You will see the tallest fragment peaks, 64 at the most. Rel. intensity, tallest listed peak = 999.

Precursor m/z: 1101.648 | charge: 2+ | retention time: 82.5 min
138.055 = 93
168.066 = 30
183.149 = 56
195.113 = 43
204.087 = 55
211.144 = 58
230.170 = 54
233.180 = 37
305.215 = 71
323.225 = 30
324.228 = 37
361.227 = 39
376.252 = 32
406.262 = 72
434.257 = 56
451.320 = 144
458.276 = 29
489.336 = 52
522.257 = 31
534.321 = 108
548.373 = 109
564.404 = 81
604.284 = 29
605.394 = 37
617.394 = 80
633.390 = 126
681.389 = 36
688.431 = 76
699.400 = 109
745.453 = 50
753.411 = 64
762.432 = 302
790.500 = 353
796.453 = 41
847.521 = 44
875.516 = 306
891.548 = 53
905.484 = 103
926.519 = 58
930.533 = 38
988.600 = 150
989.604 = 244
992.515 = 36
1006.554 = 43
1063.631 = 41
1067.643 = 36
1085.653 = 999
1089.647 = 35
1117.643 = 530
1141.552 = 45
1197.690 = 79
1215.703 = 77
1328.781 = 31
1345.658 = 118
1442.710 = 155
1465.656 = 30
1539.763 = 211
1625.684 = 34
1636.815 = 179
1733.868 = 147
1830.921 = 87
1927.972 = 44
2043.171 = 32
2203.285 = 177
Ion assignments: y1 = 451.320, y2 = 564.404, y4 = 790.500, y5 = 891.548, y7 = 1085.653, b1 = 406.262, b2 = 534.321, b3 = 633.390, b4 = 762.432, b5 = 875.516, b6 = 988.600, b7 = 1117.643, y7-18 = 1067.643, a3 = 605.394, a5 = 847.521, a7 = 1089.647, int. PP = 195.113, int. PPTPE = 522.257, cleaved tag = 305.215
Call: (+304.21)-TQVELLEPPTPELK(+304.21) - high, 99%
Modified residues: a TMTpro tag on the N-terminus and a TMTpro tag on K14 | Formula: C88[13C]14H170N18[15N]4O30 | Calculated monoisotopic mass: 2201.2804 Da | Bonds covered: 11 of 13 | Protein match: Glycogen [starch] synthase, muscle (Gys1, A2RRU1) | Position in protein: 75-88 | Species: Rattus norvegicus

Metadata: In terms of species, the sample is from Rattus norvegicus. The sample: material: hippocampus; time: aged (70 weeks old at start); tmt mix: ethanol gavage and water gavage rats; fraction: 22. The sample was digested using trypsin. Instrument of acquisition: Q Exactive HF.